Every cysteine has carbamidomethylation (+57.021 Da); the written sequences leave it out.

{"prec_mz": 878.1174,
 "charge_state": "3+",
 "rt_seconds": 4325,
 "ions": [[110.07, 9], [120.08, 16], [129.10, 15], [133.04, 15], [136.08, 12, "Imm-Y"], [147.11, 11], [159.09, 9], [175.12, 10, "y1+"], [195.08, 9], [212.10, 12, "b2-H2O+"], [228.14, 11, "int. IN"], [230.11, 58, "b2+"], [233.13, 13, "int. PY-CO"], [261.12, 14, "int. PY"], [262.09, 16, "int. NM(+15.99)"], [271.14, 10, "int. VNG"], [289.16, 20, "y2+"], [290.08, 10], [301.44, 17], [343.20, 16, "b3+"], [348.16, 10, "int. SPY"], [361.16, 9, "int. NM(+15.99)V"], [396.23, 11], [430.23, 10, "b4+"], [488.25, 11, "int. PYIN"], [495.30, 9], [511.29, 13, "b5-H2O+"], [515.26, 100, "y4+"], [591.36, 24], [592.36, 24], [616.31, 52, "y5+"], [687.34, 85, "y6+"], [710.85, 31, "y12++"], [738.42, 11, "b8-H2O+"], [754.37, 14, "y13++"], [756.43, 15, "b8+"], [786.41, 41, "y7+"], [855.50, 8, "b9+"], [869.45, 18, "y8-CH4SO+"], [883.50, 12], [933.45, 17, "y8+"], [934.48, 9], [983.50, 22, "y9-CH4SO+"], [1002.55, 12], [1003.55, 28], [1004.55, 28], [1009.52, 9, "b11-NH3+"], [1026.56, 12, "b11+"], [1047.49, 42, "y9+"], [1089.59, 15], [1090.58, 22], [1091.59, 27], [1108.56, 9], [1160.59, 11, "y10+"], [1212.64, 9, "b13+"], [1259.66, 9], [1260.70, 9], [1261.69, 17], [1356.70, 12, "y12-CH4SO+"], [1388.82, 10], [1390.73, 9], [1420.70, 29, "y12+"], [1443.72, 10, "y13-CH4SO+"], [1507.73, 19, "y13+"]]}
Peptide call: TQLSVGGLVNGVSPYINM(+15.99)VATPENR (confidence 0.99)
Elemental formula: C113H186N32O38S
Mass error: -0.9 ppm
Intensity explained: 67%
Bonds covered: 17 of 24
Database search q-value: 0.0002
Protein's organism: Danio rerio
Residues the ladder does not order: T1-Q2, V5-L8, N10-G11, P14-Y15, P22-E23

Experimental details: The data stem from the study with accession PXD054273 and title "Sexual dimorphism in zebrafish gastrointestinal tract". Organism: Danio rerio. Label-free proteomics of the zebrafish gastrointestinal tract to identify proteins underlying sexual dimorphism in digestion, absorption and drug metabolism. Sample details: material: gastrointestinal tract. The digesting enzyme was trypsin. MS instrument: Q Exactive HF | fragmentation: HCD.